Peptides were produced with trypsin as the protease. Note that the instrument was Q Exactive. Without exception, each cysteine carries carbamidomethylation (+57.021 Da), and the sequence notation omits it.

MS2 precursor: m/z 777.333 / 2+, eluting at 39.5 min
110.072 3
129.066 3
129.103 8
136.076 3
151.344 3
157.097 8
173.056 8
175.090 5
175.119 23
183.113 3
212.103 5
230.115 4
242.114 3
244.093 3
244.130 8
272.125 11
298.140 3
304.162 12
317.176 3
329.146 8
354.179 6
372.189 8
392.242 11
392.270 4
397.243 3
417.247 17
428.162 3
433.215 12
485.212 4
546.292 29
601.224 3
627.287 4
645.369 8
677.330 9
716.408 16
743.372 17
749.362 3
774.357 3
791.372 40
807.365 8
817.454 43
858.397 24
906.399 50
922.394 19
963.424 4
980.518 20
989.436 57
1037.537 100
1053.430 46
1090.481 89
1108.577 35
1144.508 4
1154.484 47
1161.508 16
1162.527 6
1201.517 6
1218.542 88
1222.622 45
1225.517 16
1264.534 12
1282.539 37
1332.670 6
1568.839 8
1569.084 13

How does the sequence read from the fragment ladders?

The precursor, m/z 777.333 with charge state 2+, has neutral mass 1552.651 Da.

Here is the y series, read from the C-terminus and starting from water plus a proton (19.018):
y1 175.119: +156.101 = R
y2 304.162: +129.043 = E
y3 417.247: +113.085 = L/I
y4 546.292: +129.045 = E
y5 677.330: +131.038 = M
y6 791.372: +114.042 = N
y7 906.399: +115.027 = D
y8 1053.430: +147.031 = M(+15.99)
y9 1154.484: +101.054 = T
y10 1225.517: +71.033 = A
y11 1282.539: +57.022 = G
Between the last y ion and the whole peptide (MH+): 271.12 = maybe D + R; order not shown

b series, N-terminal residue first, counted from a proton (1.007):
b2 173.056: +172.049 = maybe D + G; order not shown
b3 272.125: +99.069 = V
b4 329.146: +57.021 = G

Result: <gap 172.049>VGATM(+15.99)DNMELER, incomplete where a mass is shown. L is written for L/I.

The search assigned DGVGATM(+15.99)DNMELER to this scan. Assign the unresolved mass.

DG weighs 172.048, for the gap of 172.049.
Calculated mass 1552.650 Da; observed 1552.651 Da.

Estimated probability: 0.99
Peak annotations: 175.119 is y1 | 304.162 is y2 | 417.247 is y3 | 546.292 is y4 | 677.330 is y5 | 791.372 is y6 | 906.399 is y7 | 1053.430 is y8 | 1154.484 is y9 | 1225.517 is y10 | 1282.539 is y11 | 173.056 is b2 | 272.125 is b3 | 329.146 is b4 | 989.436 is y8-64 | 1090.481 is y9-64 | 1218.542 is y11-64 | 1264.534 is y11-18 | 244.130 is a3 | 212.103 is internal GAT-18 | 230.115 is internal GAT